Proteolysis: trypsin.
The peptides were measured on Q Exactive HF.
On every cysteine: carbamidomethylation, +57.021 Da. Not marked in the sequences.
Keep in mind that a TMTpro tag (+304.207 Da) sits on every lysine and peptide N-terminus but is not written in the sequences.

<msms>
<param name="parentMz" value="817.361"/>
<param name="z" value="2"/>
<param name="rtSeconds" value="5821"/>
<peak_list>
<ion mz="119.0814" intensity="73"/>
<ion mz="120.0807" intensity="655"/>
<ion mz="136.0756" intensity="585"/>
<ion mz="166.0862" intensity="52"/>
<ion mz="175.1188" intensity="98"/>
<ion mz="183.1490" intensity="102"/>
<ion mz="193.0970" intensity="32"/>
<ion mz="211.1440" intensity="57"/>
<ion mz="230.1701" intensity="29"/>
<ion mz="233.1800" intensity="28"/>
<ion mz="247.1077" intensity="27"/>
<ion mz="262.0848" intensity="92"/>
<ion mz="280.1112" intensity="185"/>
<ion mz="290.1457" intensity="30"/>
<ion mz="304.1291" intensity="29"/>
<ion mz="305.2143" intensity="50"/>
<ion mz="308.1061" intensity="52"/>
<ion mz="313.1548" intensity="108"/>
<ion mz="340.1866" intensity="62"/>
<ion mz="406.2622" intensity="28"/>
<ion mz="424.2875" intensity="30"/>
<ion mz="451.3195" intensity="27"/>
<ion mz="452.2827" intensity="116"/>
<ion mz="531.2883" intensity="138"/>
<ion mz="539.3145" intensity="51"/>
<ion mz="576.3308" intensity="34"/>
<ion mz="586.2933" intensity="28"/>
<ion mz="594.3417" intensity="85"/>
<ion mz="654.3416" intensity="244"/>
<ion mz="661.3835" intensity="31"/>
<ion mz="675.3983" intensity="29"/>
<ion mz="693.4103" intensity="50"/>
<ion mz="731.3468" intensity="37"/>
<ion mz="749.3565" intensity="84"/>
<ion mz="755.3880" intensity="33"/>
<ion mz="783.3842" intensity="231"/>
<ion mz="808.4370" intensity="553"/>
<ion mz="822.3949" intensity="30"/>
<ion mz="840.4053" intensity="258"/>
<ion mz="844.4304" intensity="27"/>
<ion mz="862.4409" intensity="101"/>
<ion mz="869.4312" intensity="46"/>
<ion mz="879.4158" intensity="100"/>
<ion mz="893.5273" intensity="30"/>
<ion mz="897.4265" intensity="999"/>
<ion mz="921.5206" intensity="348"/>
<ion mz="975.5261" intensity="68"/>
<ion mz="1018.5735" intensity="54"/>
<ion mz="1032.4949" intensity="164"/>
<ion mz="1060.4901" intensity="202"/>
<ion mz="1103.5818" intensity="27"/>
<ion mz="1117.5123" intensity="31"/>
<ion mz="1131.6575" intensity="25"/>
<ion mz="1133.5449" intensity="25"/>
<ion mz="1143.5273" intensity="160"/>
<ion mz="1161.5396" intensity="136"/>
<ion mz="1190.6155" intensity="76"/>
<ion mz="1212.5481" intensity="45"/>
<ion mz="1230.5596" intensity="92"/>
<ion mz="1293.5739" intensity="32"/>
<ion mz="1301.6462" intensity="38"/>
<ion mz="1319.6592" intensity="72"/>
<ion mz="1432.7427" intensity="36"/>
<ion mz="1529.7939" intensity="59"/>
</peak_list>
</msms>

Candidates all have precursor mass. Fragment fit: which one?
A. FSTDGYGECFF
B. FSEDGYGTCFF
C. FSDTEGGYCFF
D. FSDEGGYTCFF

FSDEGGYTCFF, listed as D. How many b and y ions match? 7 for A, 8 for B, 7 for C and 10 for D.

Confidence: 99%
Ion assignments: {"imm F": 120.0807, "imm Y": 136.0756, "y1": 166.0862, "internal TC": 262.0848, "internal CF-CO": 280.1112, "tag ion": 305.2143, "internal CF": 308.1061, "y2": 313.1548, "a1": 424.2875, "b1": 452.2827, "b2": 539.3145, "b3": 654.3416, "a4": 755.3880, "b4": 783.3842, "b5-H2O": 822.3949, "b5": 840.4053, "a6": 869.4312, "b6-H2O": 879.4158, "b6": 897.4265, "a7": 1032.4949, "b7": 1060.4901, "a8": 1133.5449, "b8-H2O": 1143.5273, "b8": 1161.5396}